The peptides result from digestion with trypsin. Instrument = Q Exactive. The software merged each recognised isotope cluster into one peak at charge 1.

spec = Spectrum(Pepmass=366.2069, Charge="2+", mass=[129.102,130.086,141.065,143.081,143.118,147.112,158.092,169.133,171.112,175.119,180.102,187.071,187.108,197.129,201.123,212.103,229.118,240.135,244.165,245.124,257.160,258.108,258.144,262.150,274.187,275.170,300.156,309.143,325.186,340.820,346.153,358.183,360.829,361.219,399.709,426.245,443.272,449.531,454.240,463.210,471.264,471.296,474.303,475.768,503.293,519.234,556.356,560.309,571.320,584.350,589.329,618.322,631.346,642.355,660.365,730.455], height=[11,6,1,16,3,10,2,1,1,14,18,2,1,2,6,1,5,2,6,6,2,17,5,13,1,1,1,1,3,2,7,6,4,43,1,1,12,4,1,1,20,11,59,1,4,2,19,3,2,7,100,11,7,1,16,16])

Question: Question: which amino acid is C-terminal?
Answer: Arginine [R].

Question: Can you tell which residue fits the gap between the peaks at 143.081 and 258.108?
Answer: The two peaks differ by 115.027; this matches aspartate (D), residue mass 115.027.

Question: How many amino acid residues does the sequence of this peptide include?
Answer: Peptide length = 7 residues.

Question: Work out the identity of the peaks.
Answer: 175.12: y1, 262.15: y2, 361.22: y3, 474.30: y4, 589.33: y5, 660.37: y6, 143.08: b2, 258.11: b3, 158.09: y1-NH3, 245.12: y2-NH3, 571.32: y5-H2O, 642.36: y6-H2O, 187.07: internal AD, 187.11: internal VS, 201.12: internal DL-CO, 229.12: internal DL, 300.16: internal ADL

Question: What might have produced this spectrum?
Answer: {"AADLVSR": "high"}

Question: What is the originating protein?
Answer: Small ribosomal subunit protein uS2c (rps2, P56797), residues 80 to 86.

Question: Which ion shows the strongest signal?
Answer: At m/z 589.329: y5, corresponding to the last 5 residues (DLVSR), charge 1+.

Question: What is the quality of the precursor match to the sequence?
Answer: The mass error is +2.6 ppm, as the calculated m/z is 366.2060.

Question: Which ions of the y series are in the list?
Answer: y1, y2, y3, y4, y5 and y6.